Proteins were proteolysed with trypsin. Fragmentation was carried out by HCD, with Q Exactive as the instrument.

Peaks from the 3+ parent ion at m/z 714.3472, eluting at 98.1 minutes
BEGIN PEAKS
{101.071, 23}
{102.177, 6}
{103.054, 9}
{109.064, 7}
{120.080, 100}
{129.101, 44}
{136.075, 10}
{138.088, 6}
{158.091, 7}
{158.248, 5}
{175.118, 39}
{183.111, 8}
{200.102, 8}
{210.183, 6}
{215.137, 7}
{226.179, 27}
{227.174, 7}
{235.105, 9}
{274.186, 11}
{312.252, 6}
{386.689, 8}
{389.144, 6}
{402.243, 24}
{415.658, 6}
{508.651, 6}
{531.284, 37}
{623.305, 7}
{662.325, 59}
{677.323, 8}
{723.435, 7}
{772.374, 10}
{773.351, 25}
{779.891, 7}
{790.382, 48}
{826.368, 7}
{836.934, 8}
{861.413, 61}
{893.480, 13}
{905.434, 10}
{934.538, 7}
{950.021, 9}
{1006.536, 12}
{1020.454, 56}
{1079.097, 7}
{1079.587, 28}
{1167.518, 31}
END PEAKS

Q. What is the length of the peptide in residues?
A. Peptide length = 18 residues.

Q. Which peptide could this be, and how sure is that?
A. KGQDFTLDDFLAQMEQVR
Confidence in the match: 99%

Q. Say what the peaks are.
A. 101.071 immonium Q, 120.080 immonium F, 158.091 y1-NH3, 175.118 y1, 200.102 internal AQ, 215.137 internal TL, 274.186 y2, 386.689 y6-H2O++, 389.144 internal QME, 402.243 y3, 531.284 y4, 662.325 y5, 677.323 b6, 772.374 y6-H2O, 773.351 y6-NH3, 790.382 y6, 861.413 y7, 905.434 b8, 1020.454 b9, 1167.518 b10